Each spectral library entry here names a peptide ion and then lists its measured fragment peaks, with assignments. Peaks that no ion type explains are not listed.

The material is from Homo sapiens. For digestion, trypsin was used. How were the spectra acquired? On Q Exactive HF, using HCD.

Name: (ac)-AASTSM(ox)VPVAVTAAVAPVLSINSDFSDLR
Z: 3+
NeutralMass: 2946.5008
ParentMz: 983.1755
mass_to_charge: [244.129, 254.113, 268.165, 272.123, 288.203, 310.213, 343.199, 355.160, 367.233, 373.173, 403.232, 442.195, 460.205, 589.228, 607.237, 637.332, 706.315, 731.876, 732.377, 839.389, 953.432, 955.461, 1066.513, 1153.554, 1266.645, 1462.752, 1463.757, 1533.787, 1632.852, 1703.869]
intensity: [43, 132, 152, 40, 380, 33, 27, 242, 131, 47, 30, 209, 48, 333, 43, 209, 124, 35, 38, 47, 262, 45, 139, 248, 133, 949, 999, 367, 99, 56]
annotation: ["a3", "b3-H2O", "int(PVA)", "b3", "y2", "int(PVL)", "int(AVTA)", "b4-H2O", "int(VPVA)", "b4", "y3", "b5-H2O", "b5", "b6-H2O", "b6", "y5", "b7", "y13^2+", "y13^2+ 13C", "y7", "y8", "b10-H2O", "y9", "y10", "y11", "y13", "y13 13C", "y14", "y15", "y16"]
Probability: 0.99

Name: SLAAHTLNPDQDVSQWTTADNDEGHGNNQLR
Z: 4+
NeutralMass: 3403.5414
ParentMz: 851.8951
mass_to_charge: [242.150, 244.093, 272.161, 341.145, 419.719, 452.262, 456.173, 466.242, 480.257, 512.752, 530.309, 555.242, 563.296, 581.305, 623.788, 627.283, 632.304, 644.349, 676.380, 684.801, 694.389, 701.370, 720.316, 761.837, 762.328, 770.842, 780.438, 808.431, 812.353, 812.852, 821.364, 838.428, 895.449, 905.892, 914.403, 969.432, 969.922, 1012.950, 1013.443, 1020.511, 1021.952, 1024.494, 1139.518, 1148.569, 1246.578, 1253.564, 1263.597, 1362.673, 1368.588, 1439.626, 1540.665]
intensity: [54, 68, 49, 133, 52, 60, 464, 50, 118, 49, 72, 60, 68, 172, 61, 121, 117, 101, 136, 137, 180, 502, 243, 68, 105, 368, 95, 999, 73, 136, 524, 227, 347, 152, 413, 69, 194, 53, 150, 203, 274, 286, 135, 66, 80, 212, 325, 97, 221, 164, 138]
annotation: ["int(QL)", "int(DQ)", "b3", "int(PDQ)", "y7^2+", "a5", "int(PDQD)", "int(HTLN)", "b5", "y9^2+", "y4", "int(PDQDV)", "b6-H2O", "b6", "b12-NH3^2+", "y11^2+", "b12^2+", "y5", "b7-H2O", "y12^2+", "b7", "y6", "y13^2+", "y14-H2O^2+", "y14-NH3^2+", "y14^2+", "a8", "b8", "y15-H2O^2+", "y15-NH3^2+", "y15^2+", "y7", "y8", "y16-NH3^2+", "y16^2+", "y17-H2O^2+", "y17-NH3^2+", "y18-H2O^2+", "y18-NH3^2+", "b10", "y18^2+", "y9", "y10", "b11", "b12-NH3", "y11", "b12", "b13", "y12", "y13", "y14"]
Probability: 0.99

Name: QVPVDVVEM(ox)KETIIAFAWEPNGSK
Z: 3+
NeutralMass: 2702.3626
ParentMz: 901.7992
mass_to_charge: [197.128, 200.139, 210.124, 212.103, 227.102, 228.134, 269.124, 291.168, 312.155, 356.156, 405.213, 411.224, 484.251, 485.239, 502.262, 510.293, 521.273, 522.257, 613.291, 621.329, 631.301, 639.335, 719.407, 720.391, 817.383, 888.422, 899.463, 1013.502, 1035.486, 1089.518, 1106.527, 1206.627, 1207.131, 1219.613, 1230.111, 1238.638, 1253.602, 1332.687, 1333.687, 1433.722, 1562.796]
intensity: [68, 555, 108, 53, 38, 194, 32, 62, 309, 41, 32, 209, 99, 113, 999, 103, 46, 91, 139, 68, 144, 103, 59, 41, 354, 300, 38, 37, 342, 38, 379, 49, 95, 204, 44, 118, 34, 55, 55, 64, 65]
annotation: ["int(VP)", "a2", "b2-H2O", "int(PN)", "int(EP)", "b2", "int(PNG)", "y3", "int(PVD)", "int(PNGS)", "y4", "int(VPVD)", "y5-H2O", "y5-NH3", "y5", "int(PVDVV)", "b5-H2O", "b5-NH3", "y6-H2O", "b6-NH3", "y6", "int(PVDVVE)", "b7-H2O", "b7-NH3", "y7", "y8", "b16-H2O^2+", "b9", "y9", "y10-NH3", "y10", "y22-CH4SO^2+", "b21^2+", "y11", "y22-NH3^2+", "y22^2+", "b11-NH3", "y12", "y12 13C", "y13", "y14"]
Probability: 0.99